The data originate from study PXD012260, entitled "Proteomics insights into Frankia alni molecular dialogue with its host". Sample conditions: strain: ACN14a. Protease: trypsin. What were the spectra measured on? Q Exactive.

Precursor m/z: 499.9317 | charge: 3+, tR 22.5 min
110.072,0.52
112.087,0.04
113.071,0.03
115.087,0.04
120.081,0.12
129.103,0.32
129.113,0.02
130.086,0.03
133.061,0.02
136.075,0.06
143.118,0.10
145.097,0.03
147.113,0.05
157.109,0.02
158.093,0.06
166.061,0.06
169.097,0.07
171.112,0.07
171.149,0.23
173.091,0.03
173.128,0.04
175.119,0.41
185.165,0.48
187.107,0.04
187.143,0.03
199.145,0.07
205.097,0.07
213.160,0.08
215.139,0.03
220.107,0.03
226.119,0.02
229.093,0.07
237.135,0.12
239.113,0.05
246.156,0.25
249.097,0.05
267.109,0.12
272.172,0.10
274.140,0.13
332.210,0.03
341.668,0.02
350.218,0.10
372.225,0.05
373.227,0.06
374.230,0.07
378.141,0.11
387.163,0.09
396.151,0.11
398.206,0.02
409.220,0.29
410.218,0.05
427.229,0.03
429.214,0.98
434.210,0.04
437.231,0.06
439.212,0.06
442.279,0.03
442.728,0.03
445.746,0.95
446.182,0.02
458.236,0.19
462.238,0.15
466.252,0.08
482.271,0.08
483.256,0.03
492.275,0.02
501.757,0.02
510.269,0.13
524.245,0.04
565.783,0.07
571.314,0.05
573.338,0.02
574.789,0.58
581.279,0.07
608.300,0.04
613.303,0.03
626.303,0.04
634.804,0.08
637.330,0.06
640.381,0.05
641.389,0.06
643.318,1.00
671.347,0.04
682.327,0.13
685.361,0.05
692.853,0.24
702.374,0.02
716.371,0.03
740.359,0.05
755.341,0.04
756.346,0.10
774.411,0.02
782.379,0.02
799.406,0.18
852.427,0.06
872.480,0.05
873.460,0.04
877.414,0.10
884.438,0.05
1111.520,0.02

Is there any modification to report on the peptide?
No, there is none to report.

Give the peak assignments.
{"imm H": 110.072, "imm R-NH3": 112.087, "imm R": 129.113, "imm Y": 136.075, "y1-H2O": 157.109, "y1-NH3": 158.093, "y1": 175.119, "a2": 185.165, "b2": 213.160, "internal VH": 237.135, "internal HE-CO": 239.113, "y2": 246.156, "internal HE-H2O": 249.097, "internal HE": 267.109, "b3-H2O": 332.210, "b3": 350.218, "internal HEE-H2O": 378.141, "internal HEE": 396.151, "y3": 409.220, "y10³⁺": 429.214, "y7-NH3²⁺": 437.231, "y7²⁺": 445.746, "y11³⁺": 462.238, "internal PRLD": 482.271, "y8-NH3²⁺": 501.757, "y8²⁺": 510.269, "y4": 524.245, "y9-H2O²⁺": 565.783, "y9²⁺": 574.789, "b5": 608.300, "y10-NH3²⁺": 634.804, "y5": 637.330, "y10²⁺": 643.318, "y11²⁺": 692.853, "internal PRLDYA": 716.371, "y7-H2O": 872.480, "y7-NH3": 873.460}

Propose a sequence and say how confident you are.
IVHEEPRLDYAR
Reliability: confident
Looks chimeric with: VVNNIPDAR/2 at m/z 499.27, with b2 199.145, b4 427.229, y4 458.236, y6 685.361, y7 799.406